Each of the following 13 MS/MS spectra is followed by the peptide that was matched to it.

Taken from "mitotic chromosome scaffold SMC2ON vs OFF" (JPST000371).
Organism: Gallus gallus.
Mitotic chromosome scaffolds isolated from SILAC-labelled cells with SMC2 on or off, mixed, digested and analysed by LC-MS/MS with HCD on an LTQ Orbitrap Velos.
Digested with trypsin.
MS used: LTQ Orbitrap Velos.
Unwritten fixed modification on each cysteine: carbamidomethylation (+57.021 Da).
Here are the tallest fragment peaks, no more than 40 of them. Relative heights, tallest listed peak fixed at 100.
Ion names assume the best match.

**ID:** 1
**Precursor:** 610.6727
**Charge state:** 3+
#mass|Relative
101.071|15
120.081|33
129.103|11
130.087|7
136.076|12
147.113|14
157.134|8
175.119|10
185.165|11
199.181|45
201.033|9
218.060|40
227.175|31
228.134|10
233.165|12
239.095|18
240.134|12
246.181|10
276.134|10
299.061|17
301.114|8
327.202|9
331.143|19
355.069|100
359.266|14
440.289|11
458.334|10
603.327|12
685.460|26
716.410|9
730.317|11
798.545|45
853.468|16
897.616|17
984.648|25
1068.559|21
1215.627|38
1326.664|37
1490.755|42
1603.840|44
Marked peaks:
ion	m/z
imm Q	101.071
imm F	120.081
y1+	175.119
a2+	199.181
b2+	227.175
y4+	603.327
y5+	716.410
y6+	853.468
y8+	1068.559
y9+	1215.627
y10-NH3+	1326.664
y11+	1490.755
y12+	1603.840
Possible sequences:
  LLLFQFSQHLELWR (prob. 99%)
Modifications: none
Intensity explained: 42%
Cleavages seen: 8 of 13
Organism: Gallus gallus

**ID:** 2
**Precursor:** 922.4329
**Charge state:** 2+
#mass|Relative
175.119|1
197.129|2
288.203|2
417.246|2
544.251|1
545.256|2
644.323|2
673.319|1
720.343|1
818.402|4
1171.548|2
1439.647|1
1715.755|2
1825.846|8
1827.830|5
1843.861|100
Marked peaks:
ion	m/z
y1+	175.119
y2+	288.203
y3+	417.246
b6+	673.319
y9+	1171.548
y14+	1715.755
precursor+	1843.861
Possible sequences:
  KSEVNDKNHEMDEIR (prob. 90%)
Modifications: none
Intensity explained: 81%
Cleavages seen: 5 of 14
Organism: Gallus gallus

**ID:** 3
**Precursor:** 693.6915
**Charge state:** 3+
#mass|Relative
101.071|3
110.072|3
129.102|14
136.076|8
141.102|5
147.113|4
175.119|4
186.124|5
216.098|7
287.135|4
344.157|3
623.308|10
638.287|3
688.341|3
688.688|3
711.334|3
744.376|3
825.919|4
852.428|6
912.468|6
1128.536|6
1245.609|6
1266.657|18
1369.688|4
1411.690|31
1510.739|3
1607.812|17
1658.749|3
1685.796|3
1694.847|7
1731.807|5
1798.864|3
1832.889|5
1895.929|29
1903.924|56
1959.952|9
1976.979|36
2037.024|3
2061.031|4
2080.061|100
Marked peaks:
ion	m/z
imm H	110.072
y1+	175.119
b2+	216.098
b3+	287.135
b4+	344.157
y8+	912.468
y10+	1128.536
y13+	1411.690
y15+	1607.812
Possible sequences:
  TNAGKPVPSVSETSNHINAR (prob. 90%)
Modifications: none
Intensity explained: 18%
Cleavages seen: 8 of 19
Organism: Gallus gallus

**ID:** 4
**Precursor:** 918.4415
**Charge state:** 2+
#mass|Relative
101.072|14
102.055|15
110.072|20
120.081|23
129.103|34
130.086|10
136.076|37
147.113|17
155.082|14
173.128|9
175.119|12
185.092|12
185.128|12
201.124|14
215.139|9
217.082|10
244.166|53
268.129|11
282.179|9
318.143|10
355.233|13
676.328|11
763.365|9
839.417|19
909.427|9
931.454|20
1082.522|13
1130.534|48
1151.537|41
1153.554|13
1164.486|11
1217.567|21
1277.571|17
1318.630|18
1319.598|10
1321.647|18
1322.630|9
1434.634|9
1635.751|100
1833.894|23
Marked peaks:
ion	m/z
imm E	102.055
y1-H2O+	129.103
y1-NH3+	130.086
imm Y	136.076
y1+	147.113
y2+	244.166
y16++	839.417
y8+	931.454
y10+	1151.537
b13-H2O+	1217.567
y12+	1321.647
Possible sequences:
  SAPSTAGLGYGSWEIDPK (prob. 90%)
Modifications: none
Intensity explained: 37%
Cleavages seen: 6 of 17

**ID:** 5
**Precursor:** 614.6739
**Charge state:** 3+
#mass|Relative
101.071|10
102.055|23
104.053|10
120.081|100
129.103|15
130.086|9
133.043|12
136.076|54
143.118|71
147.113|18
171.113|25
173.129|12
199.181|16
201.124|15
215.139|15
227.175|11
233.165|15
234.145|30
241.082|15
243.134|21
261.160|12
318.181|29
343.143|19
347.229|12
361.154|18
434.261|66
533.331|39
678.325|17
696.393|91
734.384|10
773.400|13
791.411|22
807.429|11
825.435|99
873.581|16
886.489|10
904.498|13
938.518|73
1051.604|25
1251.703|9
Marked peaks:
ion	m/z
imm E	102.055
imm F	120.081
y1-H2O+	129.103
y1-NH3+	130.086
imm C(cam)	133.043
imm Y	136.076
a2+	143.118
y1+	147.113
b2+	171.113
int. SL-CO	173.129
int. LL-CO	199.181
int. SL	201.124
int. LE-CO	215.139
int. LL	227.175
int. LF-CO	233.165
y2+	234.145
int. LE	243.134
int. LF	261.160
b3+	318.181
int. ICS-H2O	343.143
y3+	347.229
int. ICS	361.154
y4+	434.261
y5+	533.331
b6+	678.325
y6+	696.393
b7-H2O+	773.400
b7+	791.411
y7-H2O+	807.429
y7+	825.435
b8-H2O+	886.489
b8+	904.498
y8+	938.518
y9+	1051.604
Possible sequences:
  GLFICSLLLEYVSLSK (prob. 99%)
Modifications: only the fixed ones
Intensity explained: 94%
Cleavages seen: 12 of 15
Organism: Gallus gallus

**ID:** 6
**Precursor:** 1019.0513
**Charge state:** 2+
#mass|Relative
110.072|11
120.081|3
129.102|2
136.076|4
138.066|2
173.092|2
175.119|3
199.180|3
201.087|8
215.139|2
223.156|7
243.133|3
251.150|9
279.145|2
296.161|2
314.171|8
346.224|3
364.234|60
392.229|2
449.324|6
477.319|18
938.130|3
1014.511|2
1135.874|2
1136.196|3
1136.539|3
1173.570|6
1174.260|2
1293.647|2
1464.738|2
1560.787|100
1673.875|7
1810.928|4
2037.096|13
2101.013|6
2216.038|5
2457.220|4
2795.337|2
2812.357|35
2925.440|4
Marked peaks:
ion	m/z
imm H	110.072
imm F	120.081
imm Y	136.076
y1+	175.119
a2+	199.180
int. IH-CO	223.156
int. IH	251.150
b3-H2O+	346.224
b3+	364.234
a4+	449.324
b4+	477.319
y13+	1560.787
y14+	1673.875
y15+	1810.928
precursor+	2037.096
Possible sequences:
  LIHIPSYTVFSNFPVFR (prob. 90%)
Modifications: none
Intensity explained: 69%
Cleavages seen: 4 of 16
Organism: Gallus gallus

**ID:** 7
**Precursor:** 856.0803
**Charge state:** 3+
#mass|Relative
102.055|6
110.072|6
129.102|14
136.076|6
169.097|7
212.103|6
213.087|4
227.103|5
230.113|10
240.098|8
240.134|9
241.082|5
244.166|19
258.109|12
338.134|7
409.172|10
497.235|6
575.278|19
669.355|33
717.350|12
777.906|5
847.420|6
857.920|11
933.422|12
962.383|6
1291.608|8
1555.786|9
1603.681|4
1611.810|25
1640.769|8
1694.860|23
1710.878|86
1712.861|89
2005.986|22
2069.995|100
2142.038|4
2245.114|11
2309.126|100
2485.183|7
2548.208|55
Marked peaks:
ion	m/z
imm E	102.055
y1-H2O+	129.102
int. PA	169.097
int. PD	213.087
int. EP	227.103
a2+	230.113
b2-H2O+	240.098
int. PAA	240.134
b2-NH3+	241.082
y2+	244.166
b2+	258.109
b3-NH3+	338.134
b4-NH3+	409.172
b5+	497.235
y6+	669.355
y14++	777.906
y15+	1611.810
y16+	1710.878
y19-CH4SO+	2005.986
y19+	2069.995
y22-CH4SO+	2245.114
y22+	2309.126
Possible sequences:
  QEPAAPM(ox)DVGPPPERPPDPEAQPK (prob. 90%)
Modifications: oxidation on M7
Intensity explained: 63%
Cleavages seen: 7 of 23
Organism: Gallus gallus

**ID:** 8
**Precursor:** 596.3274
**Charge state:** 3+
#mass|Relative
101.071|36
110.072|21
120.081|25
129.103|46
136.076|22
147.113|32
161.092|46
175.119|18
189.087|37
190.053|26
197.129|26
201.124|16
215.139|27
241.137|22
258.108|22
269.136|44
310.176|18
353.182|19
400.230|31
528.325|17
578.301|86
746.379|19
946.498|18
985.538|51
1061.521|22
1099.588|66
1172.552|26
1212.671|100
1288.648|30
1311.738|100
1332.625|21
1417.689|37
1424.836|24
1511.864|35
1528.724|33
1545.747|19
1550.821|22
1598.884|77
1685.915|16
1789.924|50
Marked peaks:
ion	m/z
imm Q	101.071
a2+	161.092
y1+	175.119
b2+	189.087
int. SL	201.124
b3-H2O+	258.108
y3+	400.230
y4+	528.325
y8+	985.538
y9+	1099.588
y10+	1212.671
y11+	1311.738
y13+	1511.864
y14+	1598.884
y15+	1685.915
Possible sequences:
  TSSSLVINSQLEKPQR (prob. 99%)
Modifications: none
Intensity explained: 48%
Cleavages seen: 10 of 15

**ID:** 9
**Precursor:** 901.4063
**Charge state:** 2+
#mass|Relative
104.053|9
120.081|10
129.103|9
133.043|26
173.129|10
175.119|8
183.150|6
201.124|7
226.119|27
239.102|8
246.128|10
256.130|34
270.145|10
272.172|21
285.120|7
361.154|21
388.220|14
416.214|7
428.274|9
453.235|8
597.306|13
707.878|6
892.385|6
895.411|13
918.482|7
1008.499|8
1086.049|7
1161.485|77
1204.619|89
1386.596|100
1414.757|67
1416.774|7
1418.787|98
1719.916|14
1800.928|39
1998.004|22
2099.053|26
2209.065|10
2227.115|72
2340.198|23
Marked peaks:
ion	m/z
imm F	120.081
y1+	175.119
b4-H2O+	285.120
a5+	388.220
b5+	416.214
y6+	892.385
y9+	1161.485
y11+	1386.596
Possible sequences:
  ASSGLPQPGDEYDFYR (prob. 90%)
Modifications: none
Intensity explained: 24%
Cleavages seen: 4 of 15
Organism: Gallus gallus

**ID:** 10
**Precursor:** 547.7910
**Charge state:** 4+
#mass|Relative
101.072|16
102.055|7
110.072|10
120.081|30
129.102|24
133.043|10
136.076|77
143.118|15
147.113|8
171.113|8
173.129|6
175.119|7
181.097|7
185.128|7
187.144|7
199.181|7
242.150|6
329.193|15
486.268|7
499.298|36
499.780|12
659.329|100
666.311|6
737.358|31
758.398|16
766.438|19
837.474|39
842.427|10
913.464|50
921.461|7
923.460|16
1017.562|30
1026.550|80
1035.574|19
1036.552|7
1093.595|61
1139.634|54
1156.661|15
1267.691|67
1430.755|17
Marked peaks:
ion	m/z
imm Q	101.072
imm H	110.072
imm C(cam)	133.043
imm Y	136.076
int. GL-CO	143.118
int. GL	171.113
y1+	175.119
b2+	185.128
int. LQ	242.150
y3+	329.193
y5+	499.298
y6+	659.329
y7+	758.398
b8+	842.427
b9+	913.464
y8+	921.461
b10+	1026.550
b11+	1139.634
b12+	1267.691
b13+	1430.755
Possible sequences:
  AIAHPHSQALLQYVCGLGPR (prob. 99%)
Modifications: only the fixed ones
Intensity explained: 63%
Cleavages seen: 11 of 19
Organism: Gallus gallus

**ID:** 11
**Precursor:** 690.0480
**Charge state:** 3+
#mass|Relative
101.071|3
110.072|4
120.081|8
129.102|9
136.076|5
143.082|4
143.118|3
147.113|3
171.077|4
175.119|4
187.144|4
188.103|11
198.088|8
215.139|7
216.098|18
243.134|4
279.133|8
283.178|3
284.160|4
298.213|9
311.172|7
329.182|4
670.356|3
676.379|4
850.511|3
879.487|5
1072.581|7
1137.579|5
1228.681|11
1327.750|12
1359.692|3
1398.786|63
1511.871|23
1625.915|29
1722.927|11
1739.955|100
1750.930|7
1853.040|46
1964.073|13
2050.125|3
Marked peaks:
ion	m/z
imm Y	136.076
y1+	175.119
int. TI-CO	187.144
a2+	188.103
b2-H2O+	198.088
int. TI	215.139
b2+	216.098
int. LE	243.134
b3-H2O+	311.172
b3+	329.182
b6+	670.356
y6+	676.379
y10+	1072.581
y11+	1228.681
y12+	1327.750
y13+	1398.786
y14+	1511.871
y15+	1625.915
y16-NH3+	1722.927
y16+	1739.955
y17+	1853.040
Possible sequences:
  NTINNIAVRPGLEGYALPR (prob. 99%)
Modifications: none
Intensity explained: 79%
Cleavages seen: 10 of 18
Organism: Gallus gallus

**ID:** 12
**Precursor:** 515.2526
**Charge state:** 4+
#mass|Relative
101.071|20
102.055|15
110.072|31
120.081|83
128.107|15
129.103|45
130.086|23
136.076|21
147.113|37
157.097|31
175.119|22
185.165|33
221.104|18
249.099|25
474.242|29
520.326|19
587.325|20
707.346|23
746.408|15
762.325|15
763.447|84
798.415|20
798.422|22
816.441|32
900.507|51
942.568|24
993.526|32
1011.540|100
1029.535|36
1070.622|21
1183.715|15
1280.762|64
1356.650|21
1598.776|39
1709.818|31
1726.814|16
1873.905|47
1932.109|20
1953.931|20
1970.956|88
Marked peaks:
ion	m/z
imm Q	101.071
imm E	102.055
imm H	110.072
imm F	120.081
y1-H2O+	129.103
y1-NH3+	130.086
y1+	147.113
a2+	157.097
y11+	1356.650
y13+	1598.776
y14-NH3+	1709.818
y15+	1873.905
y16-NH3+	1953.931
y16+	1970.956
Possible sequences:
  SPFQLENHRPCLDSMVK (prob. 90%)
Modifications: only the fixed ones
Intensity explained: 40%
Cleavages seen: 5 of 16
Organism: Gallus gallus

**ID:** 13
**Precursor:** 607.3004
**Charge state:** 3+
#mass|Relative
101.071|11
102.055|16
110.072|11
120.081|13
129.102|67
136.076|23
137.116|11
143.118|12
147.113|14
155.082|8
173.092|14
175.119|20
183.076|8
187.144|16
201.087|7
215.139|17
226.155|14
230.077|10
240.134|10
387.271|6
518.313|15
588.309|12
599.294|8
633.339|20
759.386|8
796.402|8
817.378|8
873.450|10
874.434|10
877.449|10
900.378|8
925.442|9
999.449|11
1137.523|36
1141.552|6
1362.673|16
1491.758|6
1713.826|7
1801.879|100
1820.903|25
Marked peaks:
ion	m/z
a1+	102.055
imm Y	136.076
a2+	173.092
y1+	175.119
b2-H2O+	183.076
b2+	201.087
y3+	387.271
y4+	518.313
y5+	633.339
y6+	796.402
b8-H2O+	877.449
y7+	925.442
y9+	1137.523
y11+	1362.673
Possible sequences:
  EAEKPKPDEYDMIVR (prob. 99%)
Modifications: none
Intensity explained: 32%
Cleavages seen: 9 of 14
Organism: Gallus gallus